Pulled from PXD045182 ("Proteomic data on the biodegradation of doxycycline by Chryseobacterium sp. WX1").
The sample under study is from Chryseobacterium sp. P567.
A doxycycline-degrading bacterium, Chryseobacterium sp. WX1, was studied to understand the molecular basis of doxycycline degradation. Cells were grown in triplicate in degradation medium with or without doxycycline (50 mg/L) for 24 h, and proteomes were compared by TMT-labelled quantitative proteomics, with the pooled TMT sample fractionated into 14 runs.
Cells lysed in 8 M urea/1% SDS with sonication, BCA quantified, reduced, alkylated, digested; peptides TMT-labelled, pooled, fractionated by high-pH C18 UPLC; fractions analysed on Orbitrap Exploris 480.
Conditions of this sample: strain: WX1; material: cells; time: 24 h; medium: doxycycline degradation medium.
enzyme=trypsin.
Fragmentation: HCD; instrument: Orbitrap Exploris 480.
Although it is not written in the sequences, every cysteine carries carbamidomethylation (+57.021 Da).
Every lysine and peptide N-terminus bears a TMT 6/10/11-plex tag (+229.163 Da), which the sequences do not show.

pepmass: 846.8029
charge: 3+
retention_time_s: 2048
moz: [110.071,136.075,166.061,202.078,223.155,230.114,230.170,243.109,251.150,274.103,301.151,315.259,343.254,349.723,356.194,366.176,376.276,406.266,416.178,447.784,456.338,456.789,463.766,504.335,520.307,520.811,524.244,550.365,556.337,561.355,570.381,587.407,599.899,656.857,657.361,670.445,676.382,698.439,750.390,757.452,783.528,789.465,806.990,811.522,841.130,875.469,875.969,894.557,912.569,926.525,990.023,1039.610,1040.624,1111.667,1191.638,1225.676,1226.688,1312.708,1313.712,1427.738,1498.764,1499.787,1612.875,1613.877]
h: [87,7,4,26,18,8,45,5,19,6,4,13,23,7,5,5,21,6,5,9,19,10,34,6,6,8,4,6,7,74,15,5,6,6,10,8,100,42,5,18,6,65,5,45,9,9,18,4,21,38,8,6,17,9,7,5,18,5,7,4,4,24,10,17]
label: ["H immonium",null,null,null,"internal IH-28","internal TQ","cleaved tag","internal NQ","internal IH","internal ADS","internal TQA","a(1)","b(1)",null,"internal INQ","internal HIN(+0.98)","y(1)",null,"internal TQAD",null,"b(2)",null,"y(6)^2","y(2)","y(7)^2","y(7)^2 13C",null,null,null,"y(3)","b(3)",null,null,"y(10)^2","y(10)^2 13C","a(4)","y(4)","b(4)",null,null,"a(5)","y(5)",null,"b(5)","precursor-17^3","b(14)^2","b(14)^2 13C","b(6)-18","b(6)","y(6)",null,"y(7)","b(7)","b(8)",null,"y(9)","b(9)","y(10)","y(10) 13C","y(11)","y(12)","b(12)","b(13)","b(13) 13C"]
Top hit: IINQITQADSGEIHIN(+0.98)GQK [99%]
Calculated monoisotopic mass: 2537.3855 Da; Precursor error: +0.5 ppm; Explained intensity: 87%; Cleavages seen: 17 of 18; Protein: ABC transporter ATP-binding protein (EU348_04915, A0A411DJI4); Location: 48-66; Measured neutral mass: 2537.387 Da; Order taken from the database: G11-E12